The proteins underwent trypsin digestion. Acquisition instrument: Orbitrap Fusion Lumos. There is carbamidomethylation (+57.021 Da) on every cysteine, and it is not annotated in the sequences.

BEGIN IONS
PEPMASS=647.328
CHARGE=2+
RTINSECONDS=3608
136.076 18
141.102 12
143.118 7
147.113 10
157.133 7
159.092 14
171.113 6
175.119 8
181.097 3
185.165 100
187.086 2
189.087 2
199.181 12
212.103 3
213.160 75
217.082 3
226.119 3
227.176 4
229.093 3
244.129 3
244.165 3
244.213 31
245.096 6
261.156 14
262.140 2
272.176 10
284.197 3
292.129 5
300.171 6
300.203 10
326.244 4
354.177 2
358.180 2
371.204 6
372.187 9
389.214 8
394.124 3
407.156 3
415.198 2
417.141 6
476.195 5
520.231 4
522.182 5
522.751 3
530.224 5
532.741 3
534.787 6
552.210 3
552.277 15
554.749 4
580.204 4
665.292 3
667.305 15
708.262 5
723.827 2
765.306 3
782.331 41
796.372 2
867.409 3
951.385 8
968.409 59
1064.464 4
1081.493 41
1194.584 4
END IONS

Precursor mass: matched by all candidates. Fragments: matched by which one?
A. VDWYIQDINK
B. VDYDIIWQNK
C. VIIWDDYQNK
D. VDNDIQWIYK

The answer is VIIWDDYQNK, option C. Matching the b and y ions to the spectrum gives 3 for A, 4 for B, 11 for C and 2 for D.

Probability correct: 0.99
Fragment assignments: 147.113 (y(1)); 261.156 (y(2)); 389.214 (y(3)); 552.277 (y(4)); 667.305 (y(5)); 782.331 (y(6)); 968.409 (y(7)); 1081.493 (y(8)); 1194.584 (y(9)); 213.160 (b(2)); 326.244 (b(3)); 244.129 (y(2)-NH3); 371.204 (y(3)-H2O); 372.187 (y(3)-NH3); 765.306 (y(6)-NH3); 951.385 (y(7)-NH3); 476.195 (y(7)-NH3 2+); 1064.464 (y(8)-NH3); 532.741 (y(8)-NH3 2+); 185.165 (a(2)); 199.181 (internal II-CO); 227.176 (internal II); 272.176 (internal IW-CO); 292.129 (internal YQ); 300.171 (internal IW); 394.124 (internal DDY); 407.156 (internal DYQ); 415.198 (internal IWD); 417.141 (internal WDD); 522.182 (internal DDYQ); 530.224 (internal IWDD); 580.204 (internal WDDY); 136.076 (immonium Y); 159.092 (immonium W)